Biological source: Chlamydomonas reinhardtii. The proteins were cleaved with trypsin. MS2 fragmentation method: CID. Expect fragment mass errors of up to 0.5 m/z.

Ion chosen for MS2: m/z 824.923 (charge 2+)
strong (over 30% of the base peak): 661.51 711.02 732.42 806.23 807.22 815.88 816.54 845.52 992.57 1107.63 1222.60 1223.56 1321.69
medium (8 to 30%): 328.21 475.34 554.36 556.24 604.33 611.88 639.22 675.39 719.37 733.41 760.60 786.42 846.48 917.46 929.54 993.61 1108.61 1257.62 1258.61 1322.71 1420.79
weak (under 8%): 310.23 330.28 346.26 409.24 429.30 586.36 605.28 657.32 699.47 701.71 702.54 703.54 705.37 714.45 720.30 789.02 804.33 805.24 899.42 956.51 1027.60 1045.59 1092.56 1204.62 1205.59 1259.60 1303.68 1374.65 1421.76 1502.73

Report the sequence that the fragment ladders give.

Precursor record: m/z 824.923 | charge 2+ | neutral mass 1647.831 Da.

y series, C-terminal residue first, counted from water plus a proton (19.018):
y? 346.26: +327.24 = an unassigned stretch
y? 475.34: +129.08 = E
y? 604.33: +128.99 = E
y? 675.39: +71.06 = A
y? 732.42: +57.03 = G
y? 845.52: +113.10 = L/I
y? 992.57: +147.05 = F
y? 1107.63: +115.06 = D
y? 1222.60: +114.97 = D
y? 1321.69: +99.09 = V
y? 1420.79: +99.10 = V
Gap from the last y ion to MH+: 228.05 = a gap that could be D + L/I, or E + V, or M + P, or N + N

From a start of one proton (1.007), the b ions read from the N-terminal end:
b? 328.21: +327.20 = an unassigned stretch
b? 657.32: +329.11 = an unassigned stretch
b? 804.33: +147.01 = F
b? 917.46: +113.13 = L/I
b? 1045.59: +128.13 = a gap that could be K/Q, or A + G
b? 1374.65: +329.06 = an unassigned stretch
b? 1502.73: +128.08 = K/Q
Between the last b ion and the whole peptide (MH+ - H2O): 128.10 = K/Q

From b 1374.65, y 346.26 and the neutral mass: 71.06 = A

Putting the steps together: [228.05 Da]VVDDFLGAEEA(K/Q)(K/Q). This is not a full sequence. L is written for L/I.

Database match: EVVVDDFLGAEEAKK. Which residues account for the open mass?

228.05 Da is EV, whose residues add up to 228.111.
Whole peptide: calculated 1647.836 Da, measured 1647.831.

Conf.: very strong
Annotated peaks: 310.23 (b3-H2O); 328.21 (b3); 346.26 (y3); 409.24 (b4-H2O); 475.34 (y4); 554.36 (y10^2); 586.36 (y5-H2O); 604.33 (y5); 605.28 (y5 iso1); 611.88 (y11^2); 639.22 (b6-H2O); 657.32 (b6); 661.51 (y12^2); 675.39 (y6); 711.02 (y13^2); 714.45 (y7-H2O); 732.42 (y7); 733.41 (y7 iso1); 760.60 (y14^2); 786.42 (b7-H2O); 804.33 (b7); 815.88 (precursor-H2O^2); 845.52 (y8); 846.48 (y8 iso1); 899.42 (b8-H2O); 917.46 (b8); 956.51 (b9-H2O); 992.57 (y9); 993.61 (y9 iso1); 1027.60 (b10-H2O); 1045.59 (b10); 1107.63 (y10); 1108.61 (y10 iso1); 1204.62 (y11-H2O); 1222.60 (y11); 1223.56 (y11 iso1); 1321.69 (y12); 1322.71 (y12 iso1); 1374.65 (b13); 1420.79 (y13); 1421.76 (y13 iso1); 1502.73 (b14)